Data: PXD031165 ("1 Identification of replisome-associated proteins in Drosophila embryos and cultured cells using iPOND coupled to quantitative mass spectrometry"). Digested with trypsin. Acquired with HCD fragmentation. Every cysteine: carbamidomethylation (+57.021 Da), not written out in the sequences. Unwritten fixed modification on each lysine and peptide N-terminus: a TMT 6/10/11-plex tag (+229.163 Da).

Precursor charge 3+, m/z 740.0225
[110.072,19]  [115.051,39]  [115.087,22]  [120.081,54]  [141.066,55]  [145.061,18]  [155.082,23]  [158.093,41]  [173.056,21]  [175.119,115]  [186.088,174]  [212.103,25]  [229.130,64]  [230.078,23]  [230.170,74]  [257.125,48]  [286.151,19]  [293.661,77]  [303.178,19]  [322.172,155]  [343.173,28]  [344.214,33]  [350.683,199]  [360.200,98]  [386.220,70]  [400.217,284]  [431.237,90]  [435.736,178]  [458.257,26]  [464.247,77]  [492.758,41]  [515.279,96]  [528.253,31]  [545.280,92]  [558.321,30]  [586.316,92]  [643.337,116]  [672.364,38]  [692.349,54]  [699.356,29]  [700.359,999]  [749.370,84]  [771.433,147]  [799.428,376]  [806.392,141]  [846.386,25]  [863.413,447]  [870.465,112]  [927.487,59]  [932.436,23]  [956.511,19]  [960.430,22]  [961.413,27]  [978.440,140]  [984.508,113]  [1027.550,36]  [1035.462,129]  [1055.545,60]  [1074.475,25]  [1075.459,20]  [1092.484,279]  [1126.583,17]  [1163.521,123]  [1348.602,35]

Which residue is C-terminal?
Arginine, R.

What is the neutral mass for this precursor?
It is 2217.046 Da, since (m/z − 1.00728) × 3 gives that value.

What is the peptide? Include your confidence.
* NGGGAGGVAGGAAGGN(+0.98)GGGFNAGGAR (99%)

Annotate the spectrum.
175.119: y1+
303.178: y3+
360.200: y4+
431.237: y5+
545.280: y6+
692.349: y7+
749.370: y8+
806.392: y9+
863.413: y10+
978.440: y11+
1035.462: y12+
1092.484: y13+
1163.521: y14+
1348.602: y17+
344.214: b1+
458.257: b3+
515.279: b4+
586.316: b5+
643.337: b6+
700.359: b7+
799.428: b8+
870.465: b9+
927.487: b10+
984.508: b11+
1055.545: b12+
1126.583: b13+
158.093: y1-NH3+
229.130: y2-NH3+
286.151: y3-NH3+
343.173: y4-NH3+
528.253: y6-NH3+
846.386: y10-NH3+
961.413: y11-NH3+
1075.459: y13-NH3+
558.321: a5+
672.364: a7+
771.433: a8+
956.511: a11+
1027.550: a12+
115.051: internal-GG
145.061: internal-GN(+0.98)-CO
173.056: internal-GN(+0.98)
186.088: internal-NA
230.078: internal-GGN(+0.98)
257.125: internal-AGGA
120.081: imm F
230.170: intact tag

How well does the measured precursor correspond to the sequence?
The theoretical m/z is 740.0231, which gives an error of -0.8 ppm.